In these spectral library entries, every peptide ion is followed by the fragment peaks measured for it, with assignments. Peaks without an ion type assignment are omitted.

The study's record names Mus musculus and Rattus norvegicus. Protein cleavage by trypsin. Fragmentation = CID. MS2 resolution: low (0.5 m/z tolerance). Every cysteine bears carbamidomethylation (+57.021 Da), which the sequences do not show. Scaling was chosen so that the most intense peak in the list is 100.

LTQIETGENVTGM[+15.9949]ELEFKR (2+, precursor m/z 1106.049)
[
450.22[27] [y3]
579.34[25] [y4]
692.39[42] [y5]
821.46[25] [y6]
854.37[21] [b8-18]
878.47[42] [y15(2+)]
934.99[22] [y16(2+)]
990.17[54] [y17-18(2+)]
999.07[22] [y17(2+)]
1025.56[100] [y8]
1049.69[20] [y18(2+)]
1067.71[26] [b10-18]
1126.59[79] [y9]
1339.78[74] [y11]
1468.79[26] [y12]
1525.72[98] [y13]
1626.77[83] [y14]
1755.90[70] [y15]
]
Conf.: near certain